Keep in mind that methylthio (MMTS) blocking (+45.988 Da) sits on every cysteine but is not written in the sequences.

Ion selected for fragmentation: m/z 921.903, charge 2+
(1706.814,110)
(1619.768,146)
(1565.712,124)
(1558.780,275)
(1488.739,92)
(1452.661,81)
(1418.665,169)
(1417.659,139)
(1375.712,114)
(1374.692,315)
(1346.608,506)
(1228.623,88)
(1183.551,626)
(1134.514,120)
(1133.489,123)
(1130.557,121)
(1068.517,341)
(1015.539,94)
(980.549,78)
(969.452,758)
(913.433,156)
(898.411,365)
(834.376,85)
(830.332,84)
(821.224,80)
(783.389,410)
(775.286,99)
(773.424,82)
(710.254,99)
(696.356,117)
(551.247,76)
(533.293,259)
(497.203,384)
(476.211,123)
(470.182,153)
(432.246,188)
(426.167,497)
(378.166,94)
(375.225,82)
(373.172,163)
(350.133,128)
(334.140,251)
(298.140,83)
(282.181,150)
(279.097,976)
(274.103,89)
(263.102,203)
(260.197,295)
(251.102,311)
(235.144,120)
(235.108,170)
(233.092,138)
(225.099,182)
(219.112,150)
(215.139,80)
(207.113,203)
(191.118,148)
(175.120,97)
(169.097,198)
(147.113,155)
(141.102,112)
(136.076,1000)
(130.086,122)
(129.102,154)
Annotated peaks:
* 147.11 = y1
* 260.20 = y2
* 375.23 = y3
* 432.25 = y4
* 533.29 = y5
* 696.36 = y6
* 783.39 = y7
* 898.41 = y8
* 969.45 = y9
* 1068.52 = y10
* 1183.55 = y11
* 1346.61 = y12
* 1417.66 = y13
* 279.10 = b2
* 426.17 = b3
* 497.20 = b4
* 775.29 = b6
* 129.10 = y1-18
* 130.09 = y1-17
* 251.10 = a2
* 191.12 = int(FA-28)
* 207.11 = int(AY-28)
* 219.11 = int(FA)
* 235.11 = int(AY)
* 263.10 = int(DF)
* 274.10 = int(ADS)
* 334.14 = int(DFA)
* 350.13 = int(AYD)
* 373.17 = int(VADS)
* 378.17 = int(YDV)
* 136.08 = imm(Y)
* 1418.67 = y13+i
Matches:
#1 YDFAYDVADSYTGDIK (90%)
Theoretical neutral mass: 1841.7996 Da; Bond coverage: 14 of 15; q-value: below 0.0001; Protein: Cuticle protein 7-like (LOC103507855, A0A1S3CYX2); Protein positions: 48-63; Neutral mass: 1841.791 Da

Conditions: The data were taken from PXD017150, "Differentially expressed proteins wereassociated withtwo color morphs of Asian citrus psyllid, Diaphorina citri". This sample is of Diaphorina citri origin. Enzyme: trypsin. The instrument was Q Exactive.